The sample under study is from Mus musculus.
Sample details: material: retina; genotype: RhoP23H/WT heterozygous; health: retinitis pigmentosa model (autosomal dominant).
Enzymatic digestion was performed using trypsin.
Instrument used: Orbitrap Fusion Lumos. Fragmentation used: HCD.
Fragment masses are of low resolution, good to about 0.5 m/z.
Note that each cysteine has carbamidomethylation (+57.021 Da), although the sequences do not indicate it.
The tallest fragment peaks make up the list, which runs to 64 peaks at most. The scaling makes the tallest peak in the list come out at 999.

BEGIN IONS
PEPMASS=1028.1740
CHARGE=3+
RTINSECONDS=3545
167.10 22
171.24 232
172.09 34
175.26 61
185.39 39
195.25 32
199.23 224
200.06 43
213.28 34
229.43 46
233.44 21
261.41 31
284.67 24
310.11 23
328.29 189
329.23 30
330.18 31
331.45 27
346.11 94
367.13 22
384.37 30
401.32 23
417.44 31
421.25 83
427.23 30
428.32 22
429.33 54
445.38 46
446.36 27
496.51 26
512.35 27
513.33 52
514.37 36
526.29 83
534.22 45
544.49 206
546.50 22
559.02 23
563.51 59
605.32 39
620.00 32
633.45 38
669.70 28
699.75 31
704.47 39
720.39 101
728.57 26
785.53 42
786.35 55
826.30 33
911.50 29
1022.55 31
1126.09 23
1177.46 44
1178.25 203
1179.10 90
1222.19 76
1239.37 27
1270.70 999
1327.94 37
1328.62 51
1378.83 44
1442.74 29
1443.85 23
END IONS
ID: VVETDPSPYCIVAPDTVIHCEGEPIKR[Deamidated]
Estimated probability: 35%
Competing matches: VVETDPSPYCIVAPDTVIHCEGEPIKR picked at isotope +1 (15%)
The 1 Da shift has two readings: isotope or deamidation.
Measured neutral mass: 3081.500 Da
Marked peaks (top candidate): 417.44 [y3]; 720.39 [y12++]; 911.50 [y16++]; 1178.25 [y20++]; 1327.94 [y23++]; 1442.74 [y25++]; 199.23 [b2]; 328.29 [b3]; 429.33 [b4]; 544.49 [b5]; 728.57 [b7]; 526.29 [b5-H2O]; 171.24 [a2]